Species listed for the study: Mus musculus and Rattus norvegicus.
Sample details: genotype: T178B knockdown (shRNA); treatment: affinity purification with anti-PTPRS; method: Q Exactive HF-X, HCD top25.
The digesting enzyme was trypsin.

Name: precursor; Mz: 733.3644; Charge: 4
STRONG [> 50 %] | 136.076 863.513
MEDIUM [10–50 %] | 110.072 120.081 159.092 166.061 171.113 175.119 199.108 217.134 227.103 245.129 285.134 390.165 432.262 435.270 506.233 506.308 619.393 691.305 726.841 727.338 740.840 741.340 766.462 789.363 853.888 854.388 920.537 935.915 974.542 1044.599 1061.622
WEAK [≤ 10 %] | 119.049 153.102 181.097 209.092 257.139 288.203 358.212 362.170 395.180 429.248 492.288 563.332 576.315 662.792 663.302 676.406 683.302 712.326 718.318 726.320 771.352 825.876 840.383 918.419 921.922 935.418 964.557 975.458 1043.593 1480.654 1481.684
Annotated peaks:
  175.12 y1 +R
  288.20 y2 +L
  435.27 y3 +F
  506.31 y4 +A
  619.39 y5 +L
  766.46 y6 +F
  863.51 y7 +P
  432.26 y7(2+)
  964.56 y8 +T
  1061.62 y9 +P
  285.13 b2 +HF
  918.42 b7
  662.79 b10(2+) +PDH(cam)
  691.31 b11(2+) +G
  740.84 b12(2+) +V
  789.36 b13(2+) +P
  853.89 b14(2+) +E
  935.42 b15(2+) +Y
  771.35 b19(3+)
  1043.59 y9-H2O
  1044.60 y9-NH3
  395.18 b3-H2O
  257.14 a2
  171.11 internal-PT-CO
  181.10 internal-PT-H2O
  199.11 internal-PT
  209.09 internal-PE-H2O
  217.13 internal-PF-CO
  227.10 internal-PE
  245.13 internal-PF
  358.21 internal-PFL
  362.17 internal-YPT
  390.17 internal-PEY
  429.25 internal-PFLA
  576.32 internal-PFLAF
  110.07 imm H
  120.08 imm F
  136.08 imm Y
  159.09 imm W
  741.34 b12(2+) 13C
  854.39 b14(2+) 13C
  935.92 b15(2+) 13C
Best candidate: HFQFTAWPDH(cam)GVPEYPTPFLAFLR (confidence 0.30); alternatively H(cam)FQFTAWPDHGVPEYPTPFLAFLR (confidence 0.10); alternatively HFQFTAWPD(cam)HGVPEYPTPFLAFLR (confidence 0.05)
The doubt is over which residue is modified.